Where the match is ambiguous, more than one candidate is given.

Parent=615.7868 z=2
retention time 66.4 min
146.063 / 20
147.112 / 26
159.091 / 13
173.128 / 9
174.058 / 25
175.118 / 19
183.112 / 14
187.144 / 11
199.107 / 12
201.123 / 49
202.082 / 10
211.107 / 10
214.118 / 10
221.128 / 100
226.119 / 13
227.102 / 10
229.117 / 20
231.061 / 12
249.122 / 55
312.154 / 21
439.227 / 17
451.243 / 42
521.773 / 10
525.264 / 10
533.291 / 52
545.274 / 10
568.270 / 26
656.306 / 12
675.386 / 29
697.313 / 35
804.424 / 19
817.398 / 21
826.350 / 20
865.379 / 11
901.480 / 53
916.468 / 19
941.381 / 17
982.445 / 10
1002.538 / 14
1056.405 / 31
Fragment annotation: none made
Suggested sequence: none found
Neutral mass: 1229.559 Da

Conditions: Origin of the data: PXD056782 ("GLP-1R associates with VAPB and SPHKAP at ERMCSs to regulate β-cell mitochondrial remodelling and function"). Sampled organism(s): Rattus norvegicus. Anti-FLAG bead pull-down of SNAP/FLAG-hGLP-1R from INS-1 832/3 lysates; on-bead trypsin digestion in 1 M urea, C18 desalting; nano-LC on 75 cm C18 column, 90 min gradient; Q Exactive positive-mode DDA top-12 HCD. Sample details: material: beta cell line (insulinoma cells); extract: anti-FLAG co-immunoprecipitate, on-bead tryptic digest. Proteins were subjected to digestion with trypsin. Acquired on Q Exactive with HCD.